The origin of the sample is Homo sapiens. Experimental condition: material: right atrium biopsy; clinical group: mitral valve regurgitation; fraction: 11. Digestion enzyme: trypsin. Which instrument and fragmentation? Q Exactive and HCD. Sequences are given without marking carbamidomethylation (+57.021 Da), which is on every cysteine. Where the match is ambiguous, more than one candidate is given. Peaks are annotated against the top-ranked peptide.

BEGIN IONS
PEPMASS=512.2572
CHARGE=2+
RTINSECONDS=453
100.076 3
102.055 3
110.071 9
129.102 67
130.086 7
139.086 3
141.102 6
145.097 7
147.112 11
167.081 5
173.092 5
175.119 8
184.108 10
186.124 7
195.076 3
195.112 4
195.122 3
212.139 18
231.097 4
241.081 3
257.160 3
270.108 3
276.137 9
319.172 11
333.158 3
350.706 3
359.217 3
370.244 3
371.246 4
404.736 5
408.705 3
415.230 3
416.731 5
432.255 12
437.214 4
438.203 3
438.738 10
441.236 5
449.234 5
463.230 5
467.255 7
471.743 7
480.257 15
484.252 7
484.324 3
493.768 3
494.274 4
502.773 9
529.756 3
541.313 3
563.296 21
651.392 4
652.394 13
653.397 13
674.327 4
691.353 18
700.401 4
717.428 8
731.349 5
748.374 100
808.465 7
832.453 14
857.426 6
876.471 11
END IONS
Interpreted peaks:
175.119	y1
319.172	y3
432.255	y4
563.296	y5
691.353	y6
748.374	y7
876.471	y8
438.738	y8²⁺
276.137	b2
333.158	b3
415.230	y4-NH3
674.327	y6-NH3
731.349	y7-NH3
212.139	b2-CH4SO
480.257	precursor-CH4SO²⁺
Assignment: M[Oxidation]KGQMLGSR (prob. 0.99)
Chemical formula: C40H74N14O13S2
Mass error: -0.3 ppm
Explained intensity: 43%
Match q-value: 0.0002
Source protein: Nebulin-related-anchoring protein (NRAP, Q86VF7)
Species: Homo sapiens
Precursor neutral mass: 1022.500 Da
Order not shown by the fragments: G7-S8